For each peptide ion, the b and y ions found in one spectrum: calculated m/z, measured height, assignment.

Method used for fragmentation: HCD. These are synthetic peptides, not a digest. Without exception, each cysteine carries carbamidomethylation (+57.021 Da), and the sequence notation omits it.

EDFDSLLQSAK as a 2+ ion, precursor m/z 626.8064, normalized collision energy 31
> 147.113 <100> = y1
> 218.150 <9> = y2
> 245.077 <18> = b2
> 305.182 <15> = y3
> 392.145 <1> = b3
> 433.241 <18> = y4
> 546.325 <17> = y5
> 659.409 <12> = y6
> 746.441 <21> = y7
> 861.468 <19> = y8
> 1008.536 <7> = y9

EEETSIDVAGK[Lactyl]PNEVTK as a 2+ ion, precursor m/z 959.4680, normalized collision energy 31
> 147.113 <8> = y1
> 248.160 <14> = y2
> 259.092 <23> = b2
> 347.229 <8> = y3
> 388.135 <16> = b3
> 476.271 <6> = y4
> 489.183 <5> = b4
> 557.809 <1> = y10++
> 576.215 <4> = b5
> 590.314 <3> = y5
> 687.367 <100> = y6
> 689.299 <4> = b6
> 721.836 <1> = b13++
> 765.904 <1> = y14++
> 804.326 <7> = b7
> 887.483 <10> = y7
> 903.394 <1> = b8
> 944.505 <39> = y8
> 1015.542 <51> = y9
> 1031.453 <3> = b10
> 1114.610 <15> = y10
> 1229.637 <39> = y11
> 1231.569 <1> = b11
> 1328.622 <1> = b12
> 1342.721 <12> = y12
> 1429.753 <10> = y13
> 1530.801 <2> = y14
> 1571.707 <3> = b14
> 1659.844 <1> = y15

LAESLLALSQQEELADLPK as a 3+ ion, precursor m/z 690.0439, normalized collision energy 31
> 147.113 <13> = y1
> 185.128 <70> = b2
> 244.166 <100> = y2
> 314.171 <31> = b3
> 328.703 <7> = y6++
> 357.250 <26> = y3
> 393.224 <3> = y7++
> 401.203 <16> = b4
> 472.277 <29> = y4
> 514.287 <30> = b5
> 521.774 <8> = y9++
> 543.314 <46> = y5
> 585.804 <4> = y10++
> 627.371 <24> = b6
> 629.320 <8> = y11++
> 656.398 <35> = y6
> 698.408 <35> = b7
> 785.440 <48> = y7
> 811.492 <7> = b8
> 898.524 <3> = b9
> 914.483 <52> = y8
> 1026.583 <2> = b10
> 1042.542 <41> = y9
> 1170.600 <9> = y10
> 1257.632 <18> = y11
> 1283.684 <2> = b12
> 1370.716 <3> = y12
> 1441.753 <2> = y13
> 1554.837 <1> = y14
> 1596.848 <1> = b15

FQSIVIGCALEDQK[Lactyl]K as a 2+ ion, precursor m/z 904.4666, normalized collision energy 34
> 147.113 <15> = y1
> 276.134 <100> = b2
> 347.229 <24> = y2
> 363.166 <51> = b3
> 475.287 <24> = y3
> 476.250 <9> = b4
> 575.319 <7> = b5
> 590.314 <35> = y4
> 719.357 <27> = y5
> 832.441 <28> = y6
> 903.478 <24> = y7
> 1120.530 <19> = y9

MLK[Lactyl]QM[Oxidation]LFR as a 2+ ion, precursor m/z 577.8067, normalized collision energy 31
> 175.119 <94> = y1
> 245.132 <28> = b2
> 322.187 <35> = y2
> 417.217 <12> = b6++
> 435.271 <16> = y3
> 445.248 <39> = b3
> 455.744 <51> = y6++
> 512.286 <30> = y7++
> 573.307 <4> = b4
> 582.307 <38> = y4
> 710.365 <98> = y5
> 910.482 <100> = y6
> 980.494 <3> = b7
> 1023.566 <16> = y7

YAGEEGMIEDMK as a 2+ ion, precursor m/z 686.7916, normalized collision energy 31
> 147.113 <100> = y1
> 235.108 <36> = b2
> 278.153 <17> = y2
> 292.129 <8> = b3
> 383.677 <1> = y6++
> 393.180 <12> = y3
> 412.188 <4> = y7++
> 421.172 <7> = b4
> 522.223 <14> = y4
> 550.214 <1> = b5
> 605.260 <1> = y11++
> 607.236 <2> = b6
> 635.307 <14> = y5
> 738.276 <1> = b7
> 766.347 <7> = y6
> 823.369 <12> = y7
> 952.411 <10> = y8
> 980.403 <1> = b9
> 1081.454 <4> = y9
> 1138.475 <32> = y10
> 1209.513 <11> = y11

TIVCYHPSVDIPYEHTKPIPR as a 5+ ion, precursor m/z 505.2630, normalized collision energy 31
> 175.119 <25> = y1
> 215.139 <55> = b2
> 241.658 <4> = y4++
> 272.172 <25> = y2
> 314.207 <5> = b3
> 385.256 <2> = y3
> 413.228 <37> = y10+++
> 424.759 <8> = y7++
> 482.309 <41> = y4
> 489.280 <15> = y8++
> 522.288 <1> = y13+++
> 570.812 <10> = y9++
> 583.649 <16> = y15+++
> 586.774 <2> = b10++
> 610.404 <12> = y5
> 619.338 <100> = y10++
> 629.336 <7> = y16+++
> 643.316 <1> = b11++
> 675.880 <1> = y11++
> 711.451 <7> = y6
> 733.394 <23> = y12++
> 737.034 <14> = y18+++
> 770.056 <3> = y19+++
> 774.360 <1> = b6
> 826.444 <2> = y14++
> 848.510 <2> = y7
> 874.970 <13> = y15++
> 977.553 <7> = y8
> 1140.616 <3> = y9
> 1172.541 <3> = b10
> 1237.669 <8> = y10

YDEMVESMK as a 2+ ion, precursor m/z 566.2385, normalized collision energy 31
> 147.113 <32> = y1
> 278.153 <20> = y2
> 279.098 <100> = b2
> 297.152 <3> = y5++
> 365.185 <62> = y3
> 408.140 <38> = b3
> 494.228 <57> = y4
> 539.181 <5> = b4
> 593.296 <65> = y5
> 638.249 <1> = b5
> 724.337 <53> = y6
> 767.292 <1> = b6
> 853.379 <85> = y7
> 968.406 <94> = y8